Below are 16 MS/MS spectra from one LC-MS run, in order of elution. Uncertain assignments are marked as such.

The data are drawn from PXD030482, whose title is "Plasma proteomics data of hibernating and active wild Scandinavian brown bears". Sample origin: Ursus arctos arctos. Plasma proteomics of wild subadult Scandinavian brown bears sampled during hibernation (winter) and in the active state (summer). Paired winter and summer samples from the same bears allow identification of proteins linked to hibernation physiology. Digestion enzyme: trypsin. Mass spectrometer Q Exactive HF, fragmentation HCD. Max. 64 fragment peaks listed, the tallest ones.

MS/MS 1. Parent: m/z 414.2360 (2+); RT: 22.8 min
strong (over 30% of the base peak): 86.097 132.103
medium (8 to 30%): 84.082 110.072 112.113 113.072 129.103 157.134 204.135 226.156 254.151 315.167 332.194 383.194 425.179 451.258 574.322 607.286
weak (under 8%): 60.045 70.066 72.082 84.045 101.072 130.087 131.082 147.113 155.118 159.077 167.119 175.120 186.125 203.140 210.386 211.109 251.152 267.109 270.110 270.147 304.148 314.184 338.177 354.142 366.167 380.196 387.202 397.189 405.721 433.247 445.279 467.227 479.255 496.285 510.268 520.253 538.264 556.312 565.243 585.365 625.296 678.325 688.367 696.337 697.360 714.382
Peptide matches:
1) [+26.0157]-LNELQGK (prob. 85%)
Calculated mass: 826.4549 Da
Explained intensity: 61%
Explained peaks:
imm E-H2O: 84.045
imm K-NH3: 84.082
imm L/I: 86.097
imm Q: 101.072
a1: 112.113
y1-H2O: 129.103
y1-NH3: 130.087
y1: 147.113
y2-H2O: 186.125
y2: 204.135
a2: 226.156
b2: 254.151
y3-H2O: 314.184
y3-NH3: 315.167
y3: 332.194
b3-NH3: 366.167
b3: 383.194
prec-NH3(2+): 405.721
y4: 445.279
b4-NH3: 479.255
y5-H2O: 556.312
y5: 574.322
y6: 688.367

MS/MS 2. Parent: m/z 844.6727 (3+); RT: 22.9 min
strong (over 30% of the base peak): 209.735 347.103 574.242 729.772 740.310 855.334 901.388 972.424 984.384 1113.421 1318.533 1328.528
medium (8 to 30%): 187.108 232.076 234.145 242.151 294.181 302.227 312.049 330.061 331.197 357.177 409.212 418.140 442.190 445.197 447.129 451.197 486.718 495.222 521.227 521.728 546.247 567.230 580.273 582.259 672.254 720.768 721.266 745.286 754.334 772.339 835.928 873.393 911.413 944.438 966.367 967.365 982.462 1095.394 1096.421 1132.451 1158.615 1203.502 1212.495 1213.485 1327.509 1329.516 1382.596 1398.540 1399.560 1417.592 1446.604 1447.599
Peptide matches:
1) RQC[+57.0215]EPTEAC[+57.0215]ADVEEDC[+57.0215]GNDFK as its M+2 isotope (prob. 99%)
Calculated mass: 2528.9843 Da
Explained intensity: 60%
From protein: Complement component C9 (C9, A0A384C7Q7)
Protein positions: 86-106
Explained peaks:
int. AC[+57.0215]: 232.076
y2: 294.181
int. C[+57.0215]AD: 347.103
y3: 409.212
int. QC[+57.0215]E: 418.140
b7-H2O(2+): 442.190
b3: 445.197
int. DC[+57.0215]GN: 447.129
b7(2+): 451.197
b8(2+): 486.718
a4: 546.247
b4: 574.242
y5: 580.273
y6: 740.310
b6-H2O: 754.334
b6: 772.339
y7: 855.334
a7: 873.393
b7: 901.388
y8-H2O: 966.367
y8-NH3: 967.365
b8: 972.424
y8: 984.384
y9-H2O: 1095.394
y9: 1113.421
b9: 1132.451
b10: 1203.502
y10: 1212.495
b11: 1318.533
y11: 1327.509
y12: 1398.540
b12-H2O: 1399.560
b12: 1417.592

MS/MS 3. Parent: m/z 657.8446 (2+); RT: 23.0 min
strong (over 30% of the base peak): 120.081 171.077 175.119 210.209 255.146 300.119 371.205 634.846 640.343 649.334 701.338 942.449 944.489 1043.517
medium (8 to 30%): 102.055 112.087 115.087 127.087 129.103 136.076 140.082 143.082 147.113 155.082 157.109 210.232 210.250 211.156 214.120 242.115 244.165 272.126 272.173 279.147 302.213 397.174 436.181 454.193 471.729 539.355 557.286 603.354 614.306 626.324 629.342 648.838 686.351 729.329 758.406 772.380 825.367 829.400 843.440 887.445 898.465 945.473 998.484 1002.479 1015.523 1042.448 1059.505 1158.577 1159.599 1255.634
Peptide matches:
1) RVDTVS[+27.9949]PPYPR (prob. 85%)
Calculated mass: 1313.6728 Da
Explained intensity: 36%
From protein: Vitronectin (VTN, A0A384CFD0)
Protein positions: 445-455
Explained peaks:
imm R-NH3: 112.087
imm Y: 136.076
y1-H2O: 157.109
y1: 175.119
y2-NH3: 255.146
y2: 272.173
b3: 371.205
y5: 629.342
prec-H2O(2+): 648.838
prec-NH3(2+): 649.334
b6: 686.351
y7: 843.440
y8: 944.489
a9: 1015.523
b9: 1043.517
y9: 1059.505
y10: 1158.577

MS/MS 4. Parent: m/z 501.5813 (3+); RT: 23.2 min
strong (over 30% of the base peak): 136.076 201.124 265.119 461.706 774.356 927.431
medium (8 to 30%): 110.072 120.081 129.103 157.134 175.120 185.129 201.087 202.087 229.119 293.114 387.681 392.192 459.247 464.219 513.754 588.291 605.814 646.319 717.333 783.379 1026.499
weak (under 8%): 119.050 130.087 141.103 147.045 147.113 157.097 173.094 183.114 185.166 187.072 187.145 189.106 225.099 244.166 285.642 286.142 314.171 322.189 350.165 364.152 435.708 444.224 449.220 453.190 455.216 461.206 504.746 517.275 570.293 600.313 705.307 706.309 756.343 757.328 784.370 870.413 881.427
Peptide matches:
1) YEALVGSHES[+27.9949]NIR (prob. 85%)
Calculated mass: 1501.7161 Da
Explained intensity: 51%
Explained peaks:
imm H: 110.072
int. VG-CO: 129.103
imm Y: 136.076
int. VG: 157.097
int. AL-CO: 157.134
int. EA-CO: 173.094
y1: 175.120
int. AL: 185.129
int. EA: 201.087
int. SH: 225.099
a2: 265.119
b2: 293.114
int. EAL: 314.171
b3: 364.152
y6(2+): 392.192
y7(2+): 435.708
y8-H2O(2+): 455.216
y8(2+): 464.219
y9-H2O(2+): 504.746
y9(2+): 513.754
y4: 517.275
y10(2+): 570.293
y11(2+): 605.814
y5: 646.319
y6: 783.379
y7: 870.413
y8: 927.431
y9: 1026.499

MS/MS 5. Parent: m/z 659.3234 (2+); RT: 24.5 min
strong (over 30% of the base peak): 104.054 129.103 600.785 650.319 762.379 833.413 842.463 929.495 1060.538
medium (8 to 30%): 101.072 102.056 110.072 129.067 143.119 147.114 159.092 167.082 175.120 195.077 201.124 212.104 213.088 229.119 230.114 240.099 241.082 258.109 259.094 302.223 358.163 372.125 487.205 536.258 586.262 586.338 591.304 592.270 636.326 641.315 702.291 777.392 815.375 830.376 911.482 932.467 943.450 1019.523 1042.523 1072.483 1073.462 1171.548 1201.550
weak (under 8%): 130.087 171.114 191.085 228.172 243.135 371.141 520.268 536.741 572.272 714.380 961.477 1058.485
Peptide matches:
1) QEMSKDLE[-18.0106]EVK (prob. 30%)
2) QEMSKDLEE[-18.0106]VK (prob. 30%)
3) QEMSKD[-18.0106]LEEVK (prob. 20%)
Explained peaks, taking the likeliest candidate:
a1: 101.072
imm E: 102.056
imm M: 104.054
y1-H2O: 129.103
y1-NH3: 130.087
y1: 147.114
int. DL-CO: 201.124
y2-H2O: 228.172
int. DL: 229.119
a2: 230.114
b2-H2O: 240.099
b2-NH3: 241.082
b2: 258.109
b3-H2O: 371.141
b3-NH3: 372.125
b9(2+): 536.741
b10(2+): 586.262
prec-H2O(2+): 650.319
y6: 714.380
b7-NH3: 815.375
y7: 842.463
y8-H2O: 911.482
y8: 929.495
y9-H2O: 1042.523
y9: 1060.538
b10: 1171.548

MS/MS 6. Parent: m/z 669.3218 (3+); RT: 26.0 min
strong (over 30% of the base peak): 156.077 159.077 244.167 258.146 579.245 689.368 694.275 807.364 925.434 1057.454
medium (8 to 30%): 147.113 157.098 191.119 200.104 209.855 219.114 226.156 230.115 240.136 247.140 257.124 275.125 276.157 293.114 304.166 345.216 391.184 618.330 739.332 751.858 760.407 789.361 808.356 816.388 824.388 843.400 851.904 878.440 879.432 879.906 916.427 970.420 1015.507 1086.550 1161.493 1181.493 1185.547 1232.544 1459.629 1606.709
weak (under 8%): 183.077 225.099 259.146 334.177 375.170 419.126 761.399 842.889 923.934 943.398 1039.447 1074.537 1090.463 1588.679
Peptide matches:
1) SAAQGLYEKSYLN[+0.9840]GMDEK as its M+1 isotope (prob. 90%)
Calculated mass: 2003.9146 Da
Explained intensity: 40%
Explained peaks:
y1: 147.113
b2: 159.077
b3: 230.115
int. AQG: 257.124
y2-H2O: 258.146
y2: 276.157
int. GLY: 334.177
y3: 391.184
int. N[+0.9840]GMD: 419.126
y5: 579.245
y6: 694.275
y12(2+): 739.332
y7: 807.364
y14(2+): 824.388
y15-NH3(2+): 879.906
y16(2+): 923.934
y8: 970.420
y9-H2O: 1039.447
y9: 1057.454
y10: 1185.547

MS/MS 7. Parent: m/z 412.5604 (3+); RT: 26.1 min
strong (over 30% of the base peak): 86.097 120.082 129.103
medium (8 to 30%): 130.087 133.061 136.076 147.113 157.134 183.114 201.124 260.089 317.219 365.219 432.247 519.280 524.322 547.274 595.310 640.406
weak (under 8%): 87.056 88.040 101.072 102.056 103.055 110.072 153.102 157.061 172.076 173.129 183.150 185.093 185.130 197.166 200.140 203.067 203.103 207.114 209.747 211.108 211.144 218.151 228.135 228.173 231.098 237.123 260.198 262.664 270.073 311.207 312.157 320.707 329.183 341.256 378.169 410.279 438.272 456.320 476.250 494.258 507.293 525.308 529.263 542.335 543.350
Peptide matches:
1) KVLNSFS[+27.9949]DGLK (prob. 90%)
Calculated mass: 1234.6558 Da
Explained intensity: 54%
Explained peaks:
imm L/I: 86.097
imm N: 87.056
imm D: 88.040
imm F: 120.082
y1-H2O: 129.103
y1-NH3: 130.087
y1: 147.113
int. LN-CO: 200.140
b2-NH3: 211.144
int. LN: 228.135
b2: 228.173
y2: 260.198
b5-H2O(2+): 262.664
y3: 317.219
b3: 341.256
y4: 432.247
b4-NH3: 438.272
b5-H2O: 524.322
b5-NH3: 525.308
y5-H2O: 529.263
b5: 542.335
y5: 547.274

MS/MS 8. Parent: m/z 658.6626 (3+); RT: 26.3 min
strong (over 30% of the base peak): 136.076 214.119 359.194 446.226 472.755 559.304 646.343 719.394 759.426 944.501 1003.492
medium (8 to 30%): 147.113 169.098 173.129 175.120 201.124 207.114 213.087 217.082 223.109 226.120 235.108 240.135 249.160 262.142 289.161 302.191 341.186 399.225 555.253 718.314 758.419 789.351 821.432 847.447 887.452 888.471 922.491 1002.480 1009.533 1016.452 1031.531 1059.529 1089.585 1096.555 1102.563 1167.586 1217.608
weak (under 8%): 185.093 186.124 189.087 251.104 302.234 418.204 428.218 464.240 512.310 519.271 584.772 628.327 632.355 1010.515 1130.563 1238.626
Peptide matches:
1) QSNNKYAASSYLSLSPDK as its M+1 isotope (prob. 98%)
Calculated mass: 1971.9538 Da
Explained intensity: 58%
Explained peaks:
imm Y: 136.076
y1: 147.113
int. LS-CO: 173.129
int. SP: 185.093
int. LS: 201.124
int. YA-CO: 207.114
int. PD: 213.087
int. SY-CO: 223.109
int. YA: 235.108
int. SY: 251.104
y2: 262.142
y3-H2O: 341.186
y3: 359.194
y4-H2O: 428.218
y4: 446.226
b5-NH3: 555.253
y5: 559.304
y6-H2O: 628.327
y6: 646.343
b6-NH3: 718.314
y7: 759.426
b7-NH3: 789.351
y8: 922.491
y9: 1009.533
y10: 1096.555
y11: 1167.586
y12: 1238.626

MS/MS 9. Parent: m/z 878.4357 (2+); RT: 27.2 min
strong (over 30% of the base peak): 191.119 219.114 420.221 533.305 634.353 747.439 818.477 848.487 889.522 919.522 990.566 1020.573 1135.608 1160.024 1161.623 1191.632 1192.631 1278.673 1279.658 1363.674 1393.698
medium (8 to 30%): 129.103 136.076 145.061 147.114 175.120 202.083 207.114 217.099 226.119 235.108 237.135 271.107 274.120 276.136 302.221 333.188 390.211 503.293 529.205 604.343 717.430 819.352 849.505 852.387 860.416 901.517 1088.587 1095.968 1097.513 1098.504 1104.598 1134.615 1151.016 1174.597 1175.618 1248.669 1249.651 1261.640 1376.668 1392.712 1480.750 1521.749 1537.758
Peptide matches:
1) FAGSN[+0.9840]SGNTATLTISGTR (prob. 70%)
2) FAGSNSGN[+0.9840]TATLTISGTR (prob. 25%)
From protein: Ig-like domain-containing protein (A0A452SXD3)
Protein positions: 116-133
Explained peaks, taking the likeliest candidate:
int. GS: 145.061
y1: 175.120
a2: 191.119
b2: 219.114
b3: 276.136
y3: 333.188
y4: 420.221
y5: 533.305
y6: 634.353
y7: 747.439
y8: 848.487
y9-H2O: 901.517
y9: 919.522
y10: 1020.573
y11: 1134.615
y12: 1191.632
y12 M+1: 1192.631
y13-NH3: 1261.640
y13: 1278.673
y14-NH3: 1376.668
y14: 1393.698
y16: 1537.758

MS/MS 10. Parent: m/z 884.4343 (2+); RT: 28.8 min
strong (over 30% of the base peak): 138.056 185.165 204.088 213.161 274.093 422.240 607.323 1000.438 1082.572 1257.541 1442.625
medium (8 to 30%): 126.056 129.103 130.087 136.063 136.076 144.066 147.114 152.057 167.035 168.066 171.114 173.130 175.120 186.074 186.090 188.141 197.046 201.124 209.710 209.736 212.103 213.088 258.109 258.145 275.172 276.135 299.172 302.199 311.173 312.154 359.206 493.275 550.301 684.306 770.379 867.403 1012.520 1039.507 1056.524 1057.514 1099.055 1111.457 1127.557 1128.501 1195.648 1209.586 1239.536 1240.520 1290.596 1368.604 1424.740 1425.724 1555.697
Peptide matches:
1) IVLGQEQDS[+27.9949]YGGAFQK (prob. 90%)
Calculated mass: 1766.8475 Da
Explained intensity: 54%
Explained peaks:
y1-H2O: 129.103
y1-NH3: 130.087
imm Y: 136.076
y1: 147.114
int. LG: 171.114
a2: 185.165
b2: 213.161
int. QE: 258.109
y2-NH3: 258.145
y2: 275.172
int. FQ: 276.135
int. LGQ: 299.172
y3: 422.240
y4: 493.275
y5: 550.301
y6: 607.323
y12-H2O(2+): 684.306
y7: 770.379
y8-H2O: 867.403
y9: 1000.438
y10-NH3: 1111.457
y10: 1128.501
y11-H2O: 1239.536
y11-NH3: 1240.520
y11: 1257.541
y13: 1442.625
y14: 1555.697

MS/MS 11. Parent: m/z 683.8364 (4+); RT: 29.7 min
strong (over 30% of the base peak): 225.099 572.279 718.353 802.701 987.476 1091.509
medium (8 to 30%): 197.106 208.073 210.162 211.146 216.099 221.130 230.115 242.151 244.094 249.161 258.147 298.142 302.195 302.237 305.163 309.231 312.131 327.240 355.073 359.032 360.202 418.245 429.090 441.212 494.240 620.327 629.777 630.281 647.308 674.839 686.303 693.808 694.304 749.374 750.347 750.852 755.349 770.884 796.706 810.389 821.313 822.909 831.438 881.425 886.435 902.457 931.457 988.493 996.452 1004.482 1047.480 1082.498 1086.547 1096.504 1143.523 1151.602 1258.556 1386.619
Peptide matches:
1) LKTQLNQNEYIQDFDAYNDKDR as its M+1 isotope (prob. 85%)
Calculated mass: 2730.2885 Da
Explained intensity: 26%
Explained peaks:
y3: 418.245
y7(2+): 441.212
y10(2+): 629.777
y5-NH3: 630.281
y5: 647.308
y11(2+): 693.808
y11(2+) M+1: 694.304
y12(2+): 750.347
y12(2+) M+1: 750.852
y6: 810.389
y7: 881.425
y8: 996.452
b18-NH3(2+): 1091.509
y9: 1143.523
y10: 1258.556
y11: 1386.619

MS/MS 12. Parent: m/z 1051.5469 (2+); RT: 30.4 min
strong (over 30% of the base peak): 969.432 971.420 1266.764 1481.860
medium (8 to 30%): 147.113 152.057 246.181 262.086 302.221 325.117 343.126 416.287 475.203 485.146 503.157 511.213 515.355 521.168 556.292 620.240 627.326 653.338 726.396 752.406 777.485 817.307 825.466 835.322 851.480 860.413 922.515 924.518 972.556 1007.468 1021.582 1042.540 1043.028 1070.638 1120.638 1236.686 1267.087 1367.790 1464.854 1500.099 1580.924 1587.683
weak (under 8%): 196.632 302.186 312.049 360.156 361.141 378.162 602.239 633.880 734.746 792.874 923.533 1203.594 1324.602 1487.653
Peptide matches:
1) DGSTC[+57.0215]VNTPVVGHYVVAVVK as its M+1 isotope (prob. 99%)
Calculated mass: 2100.0674 Da
Explained intensity: 42%
From protein: Inhibitor of carbonic anhydrase isoform X1 (LOC103678998, A0A384DI55)
Protein positions: 433-452
Explained peaks:
y1: 147.113
y2: 246.181
int. TC[+57.0215]: 262.086
b4-H2O: 343.126
b4: 361.141
y4: 416.287
b5-H2O: 503.157
y5: 515.355
b5: 521.168
b6: 620.240
y12(2+): 633.880
int. PVVGHY: 653.338
y7: 777.485
b8-H2O: 817.307
b8: 835.322
prec-NH3(2+): 1042.540
y10: 1070.638
y12: 1266.764
b13: 1324.602
y13: 1367.790
y14: 1481.860
b14: 1487.653
y15: 1580.924

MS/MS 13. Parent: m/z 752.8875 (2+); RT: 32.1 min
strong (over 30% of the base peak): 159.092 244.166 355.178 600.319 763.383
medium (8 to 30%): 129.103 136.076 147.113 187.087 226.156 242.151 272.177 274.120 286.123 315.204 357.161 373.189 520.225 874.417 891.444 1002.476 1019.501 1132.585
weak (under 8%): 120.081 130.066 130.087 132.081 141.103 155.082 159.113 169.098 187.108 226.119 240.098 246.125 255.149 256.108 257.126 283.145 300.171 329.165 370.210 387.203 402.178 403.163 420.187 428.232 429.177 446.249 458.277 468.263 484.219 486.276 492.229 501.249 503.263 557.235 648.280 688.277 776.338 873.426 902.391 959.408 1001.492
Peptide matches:
1) VSWLQQYPGMAPK (prob. 75%)
Explained peaks:
y1-H2O: 129.103
y1-NH3: 130.087
imm Y: 136.076
y1: 147.113
int. PG: 155.082
imm W: 159.092
a2: 159.113
b2-H2O: 169.098
b2: 187.108
y2-H2O: 226.156
int. LQ: 242.151
y2: 244.166
int. SW-CO: 246.125
int. SW-H2O: 256.108
int. QQ: 257.126
int. WL-CO: 272.177
int. SW: 274.120
int. PGM: 286.123
int. WL: 300.171
y3: 315.204
b3-H2O: 355.178
int. PGMA: 357.161
int. LQQ: 370.210
b3: 373.189
int. SWL: 387.203
int. QQY: 420.187
y4-H2O: 428.232
y4: 446.249
a4: 458.277
b4-H2O: 468.263
b4: 486.276
y5: 503.263
y6: 600.319
y7: 763.383
y8-NH3: 874.417
y8: 891.444
y9-NH3: 1002.476
y9: 1019.501
y10: 1132.585

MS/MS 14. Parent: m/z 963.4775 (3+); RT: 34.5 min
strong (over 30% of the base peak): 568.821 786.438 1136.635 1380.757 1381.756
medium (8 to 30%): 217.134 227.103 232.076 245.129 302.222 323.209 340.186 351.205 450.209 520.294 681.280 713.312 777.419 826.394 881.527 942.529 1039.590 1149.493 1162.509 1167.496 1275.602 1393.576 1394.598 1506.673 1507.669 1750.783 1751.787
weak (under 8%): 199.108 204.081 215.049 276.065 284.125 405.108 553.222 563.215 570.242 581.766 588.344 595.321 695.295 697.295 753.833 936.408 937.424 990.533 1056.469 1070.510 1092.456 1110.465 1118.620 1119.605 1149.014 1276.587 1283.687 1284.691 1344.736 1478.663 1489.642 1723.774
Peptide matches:
1) AC[+57.0215]PSHQPGTSSGPELPFPPGVPTLDNVK as its M+2 isotope (prob. 99%)
Calculated mass: 2885.4018 Da
Explained intensity: 77%
Explained peaks:
int. PT: 199.108
a2: 204.081
int. PF-CO: 217.134
int. PE: 227.103
b2: 232.076
int. PF: 245.129
int. GPE: 284.125
int. PEL: 340.186
int. PPGV: 351.205
int. PSHQ: 450.209
y10(2+): 520.294
b5: 553.222
y11(2+): 568.821
y5: 588.344
b6: 681.280
b14(2+): 697.295
b15(2+): 753.833
y7: 786.438
b9: 936.408
y9: 942.529
y10: 1039.590
b11-H2O: 1092.456
b11: 1110.465
y11-H2O: 1118.620
y11-NH3: 1119.605
y11: 1136.635
b12-H2O: 1149.493
b12: 1167.496
y12: 1283.687
y12 M+1: 1284.691
y13: 1380.757
y13 M+1: 1381.756
b14: 1393.576
b15-NH3: 1489.642
b15: 1506.673
b15 M+1: 1507.669
b17: 1750.783
b17 M+1: 1751.787

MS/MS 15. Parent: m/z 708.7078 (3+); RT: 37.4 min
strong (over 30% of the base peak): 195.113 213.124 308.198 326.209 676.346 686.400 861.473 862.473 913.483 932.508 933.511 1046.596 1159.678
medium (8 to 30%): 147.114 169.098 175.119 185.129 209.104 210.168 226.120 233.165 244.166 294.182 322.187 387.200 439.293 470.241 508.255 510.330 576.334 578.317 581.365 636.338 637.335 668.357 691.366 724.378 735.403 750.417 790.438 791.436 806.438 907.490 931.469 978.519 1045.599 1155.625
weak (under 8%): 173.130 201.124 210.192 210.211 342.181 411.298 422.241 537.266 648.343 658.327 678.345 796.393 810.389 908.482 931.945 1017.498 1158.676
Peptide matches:
1) AHIGEPAPPFQATAVVDGAFK as its M+1 isotope (prob. 99%)
Calculated mass: 2122.0847 Da
Explained intensity: 18%
From protein: Peroxiredoxin-2 (PRDX2, A0A452RZM5)
Protein positions: 6-26
Explained peaks:
y1: 147.114
b2: 209.104
y2: 294.182
b3: 322.187
b8(2+): 387.200
y4: 422.241
b5: 508.255
y5: 537.266
y6: 636.338
a7: 648.343
b7-H2O: 658.327
b7: 676.346
y14(2+): 724.378
y7: 735.403
y8: 806.438
y9: 907.490
y10: 978.519
b10: 1017.498

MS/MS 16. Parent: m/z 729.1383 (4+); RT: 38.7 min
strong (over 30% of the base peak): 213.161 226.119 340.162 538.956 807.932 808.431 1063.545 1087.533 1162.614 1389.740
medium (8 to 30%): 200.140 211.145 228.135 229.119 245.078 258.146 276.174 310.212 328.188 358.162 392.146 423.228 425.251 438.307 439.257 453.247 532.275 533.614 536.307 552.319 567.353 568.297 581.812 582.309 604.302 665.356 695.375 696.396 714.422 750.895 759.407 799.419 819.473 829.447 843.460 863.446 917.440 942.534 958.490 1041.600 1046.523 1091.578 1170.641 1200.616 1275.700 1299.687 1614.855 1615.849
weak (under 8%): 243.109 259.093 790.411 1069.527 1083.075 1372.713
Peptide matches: unassigned